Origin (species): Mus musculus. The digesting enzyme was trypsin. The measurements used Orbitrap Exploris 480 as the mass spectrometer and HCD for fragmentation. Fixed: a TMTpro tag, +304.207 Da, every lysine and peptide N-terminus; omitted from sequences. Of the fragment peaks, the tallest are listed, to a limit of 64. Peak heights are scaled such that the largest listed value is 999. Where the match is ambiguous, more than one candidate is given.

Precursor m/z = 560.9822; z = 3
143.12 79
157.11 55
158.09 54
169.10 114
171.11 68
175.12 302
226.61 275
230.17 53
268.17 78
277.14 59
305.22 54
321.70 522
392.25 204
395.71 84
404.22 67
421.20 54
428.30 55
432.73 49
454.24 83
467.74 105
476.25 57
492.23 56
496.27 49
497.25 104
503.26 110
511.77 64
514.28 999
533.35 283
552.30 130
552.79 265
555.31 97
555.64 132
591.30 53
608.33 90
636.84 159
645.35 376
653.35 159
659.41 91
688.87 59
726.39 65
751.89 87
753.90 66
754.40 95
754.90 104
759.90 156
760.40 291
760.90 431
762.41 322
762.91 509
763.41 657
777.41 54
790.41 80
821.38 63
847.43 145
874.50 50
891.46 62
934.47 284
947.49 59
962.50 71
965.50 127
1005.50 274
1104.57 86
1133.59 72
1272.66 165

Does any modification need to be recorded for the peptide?
None to report.

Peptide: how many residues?
The peptide is 15 residues long.

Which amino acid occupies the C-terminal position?
That is arginine (R).

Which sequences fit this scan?
SPAVASGHRPGAGGR
Reliability: 99%

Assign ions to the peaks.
{"143.12": "int(AV-CO)", "157.11": "y1-H2O", "158.09": "y1-NH3", "169.10": "int(PA)", "171.11": "int(AV)", "175.12": "y1", "268.17": "int(PAV)", "305.22": "cleaved tag", "392.25": "b1", "395.71": "y8-NH3++", "404.22": "y8++", "432.73": "y9++", "467.74": "y10-NH3++", "476.25": "y10++", "497.25": "y6-NH3", "503.26": "y11-NH3++", "511.77": "y11++", "514.28": "y6", "552.30": "y12-H2O++", "552.79": "y12-NH3++", "555.31": "prec-NH3+++", "555.64": "prec-NH3+++ isotope", "636.84": "y14-NH3++", "645.35": "y14++", "653.35": "y7-NH3", "659.41": "b4", "790.41": "y8-NH3", "847.43": "y9-NH3", "874.50": "b7", "934.47": "y10-NH3", "1005.50": "y11-NH3", "1104.57": "y12-NH3", "1272.66": "y14-NH3"}